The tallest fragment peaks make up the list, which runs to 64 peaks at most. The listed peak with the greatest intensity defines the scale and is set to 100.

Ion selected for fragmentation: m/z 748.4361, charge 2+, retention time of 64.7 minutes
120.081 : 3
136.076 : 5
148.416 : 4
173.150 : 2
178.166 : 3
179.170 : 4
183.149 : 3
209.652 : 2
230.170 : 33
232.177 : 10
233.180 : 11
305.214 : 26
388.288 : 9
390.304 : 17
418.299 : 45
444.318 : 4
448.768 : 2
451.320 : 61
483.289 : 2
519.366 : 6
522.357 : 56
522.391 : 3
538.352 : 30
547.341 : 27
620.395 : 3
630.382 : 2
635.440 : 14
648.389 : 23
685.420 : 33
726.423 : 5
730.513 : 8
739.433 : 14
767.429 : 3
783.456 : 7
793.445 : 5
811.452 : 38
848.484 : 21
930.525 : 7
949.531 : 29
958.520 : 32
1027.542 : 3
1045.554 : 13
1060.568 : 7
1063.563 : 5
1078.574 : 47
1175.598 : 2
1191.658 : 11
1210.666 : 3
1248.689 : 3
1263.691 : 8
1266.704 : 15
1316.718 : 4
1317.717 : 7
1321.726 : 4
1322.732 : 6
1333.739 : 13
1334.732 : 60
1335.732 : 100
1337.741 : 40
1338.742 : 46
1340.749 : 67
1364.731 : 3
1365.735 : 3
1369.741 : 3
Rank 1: (+304.21)-IETYFSK(+304.21) [0.99]
Modified residues: a TMTpro tag on the N-terminus and a TMTpro tag on K7; Elemental formula: C58[13C]14H112N10[15N]4O19; Precursor error: -0.2 ppm; Share of listed intensity explained: 46%; Backbone bonds with an ion: 6 of 6; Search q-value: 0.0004; Protein: Myelin proteolipid protein (Plp1, P60202); Organism: Mus musculus; Neutral mass: 1494.858 Da; Specificity: one end was not made by the enzyme
Marked peaks:
120.081  imm F
136.076  imm Y
305.214  cleaved tag
390.304  a1+
418.299  b1+
451.320  y1+
538.352  y2+
547.341  b2+
620.395  a3+
630.382  b3-H2O+
648.389  b3+
685.420  y3+
739.433  parent-H2O++
783.456  a4+
793.445  b4-H2O+
811.452  b4+
848.484  y4+
930.525  a5+
949.531  y5+
958.520  b5+
1027.542  b6-H2O+
1045.554  b6+
1060.568  y6-H2O+
1078.574  y6+

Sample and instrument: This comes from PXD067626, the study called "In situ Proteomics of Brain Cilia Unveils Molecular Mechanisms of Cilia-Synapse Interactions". The sample under study is from Mus musculus. The sample: extract: streptavidin-enriched biotinylated proteins; fraction: fraction 8. Digestion protease: trypsin. The technique used to fragment the peptides was HCD.